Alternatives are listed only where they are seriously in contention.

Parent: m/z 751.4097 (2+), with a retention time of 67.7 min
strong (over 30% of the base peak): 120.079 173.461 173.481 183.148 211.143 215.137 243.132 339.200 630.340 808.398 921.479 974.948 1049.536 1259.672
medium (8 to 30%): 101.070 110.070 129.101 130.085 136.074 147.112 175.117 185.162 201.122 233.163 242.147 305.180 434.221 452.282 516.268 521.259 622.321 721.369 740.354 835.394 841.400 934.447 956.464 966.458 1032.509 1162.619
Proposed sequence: IEPLQISSLSEASK
Confidence: very strong, 99%
Modified residues: none | Formula: C65H112N16O24 | Precursor error: +0.9 ppm | Bond coverage: 10 of 13 | Observed mass: 1500.805 Da
Identified fragments: y1 147.11; y3 305.18; y4 434.22; y5 521.26; y7 721.37; y8 808.40; y9 921.48; y10 1049.54; y11 1162.62; y12 1259.67; y12++ 630.34; b2 243.13; y1-H2O 129.10; y1-NH3 130.09; y10-NH3 1032.51; y10-H2O++ 516.27; a2 215.14; internal PL-CO 183.15; internal IS 201.12; internal PL 211.14; internal LQ 242.15; internal PLQ 339.20; internal PLQI 452.28; immonium Q 101.07

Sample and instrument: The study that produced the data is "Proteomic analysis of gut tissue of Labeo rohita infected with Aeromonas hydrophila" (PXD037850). The sample derives from Labeo rohita. Sample conditions: material: intestine tissue; treatment: vehicle (PBS injection); time: 48 hours post infection. The peptides come from proteins digested with trypsin. The spectra come from Orbitrap Fusion, and fragmentation was by HCD.